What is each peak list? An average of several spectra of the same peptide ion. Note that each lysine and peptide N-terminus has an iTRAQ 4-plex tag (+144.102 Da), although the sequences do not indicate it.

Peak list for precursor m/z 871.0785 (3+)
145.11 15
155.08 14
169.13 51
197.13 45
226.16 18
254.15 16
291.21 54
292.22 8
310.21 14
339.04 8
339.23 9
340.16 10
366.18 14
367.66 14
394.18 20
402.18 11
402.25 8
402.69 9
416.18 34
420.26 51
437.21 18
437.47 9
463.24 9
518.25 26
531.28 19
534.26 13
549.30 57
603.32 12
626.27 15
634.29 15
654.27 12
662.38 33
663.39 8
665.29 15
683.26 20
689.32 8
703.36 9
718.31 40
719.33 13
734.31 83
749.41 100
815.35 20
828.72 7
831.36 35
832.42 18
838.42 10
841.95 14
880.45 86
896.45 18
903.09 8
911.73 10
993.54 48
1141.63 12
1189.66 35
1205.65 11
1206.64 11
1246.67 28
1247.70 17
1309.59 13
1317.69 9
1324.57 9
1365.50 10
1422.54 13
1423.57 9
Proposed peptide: QMNM(+15.99)S(+79.97)PPPGNAGPVIMSLEEK
Probability: 70%
Competing matches: QM(+15.99)NMS(+79.97)PPPGNAGPVIMSLEEK (confidence 25%)
From protein: Polyadenylate-binding protein 2 (Pabpn1, Q8CCS6); Position in protein: 142-162
Ions assigned (first sequence):
291.21,y1+
420.26,y2+
549.30,y3+
662.38,y4+
749.41,y5+
880.45,y6+
993.54,y7+
1189.66,y9+
1246.67,y10+
1317.69,y11+
841.95,y15++
518.25,b3+
665.29,b4+
1422.54,b12+
531.28,y3-H2O+
734.31,b5-H3PO4+
831.36,b6-H3PO4+
1324.57,b12-H3PO4+
838.42,prec-H3PO4+++
155.08,internal-PG
169.13,internal-PV-CO
197.13,internal-PV
254.15,internal-GPV
310.21,internal-PVI
340.16,internal-PGNA
366.18,internal-PPGN
437.21,internal-PPGNA
534.26,internal-PPPGNA
145.11,cleaved tag
292.22,y1+ isotope
663.39,y4+ isotope

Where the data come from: The origin of the sample is Mus musculus. Fragmentation: HCD.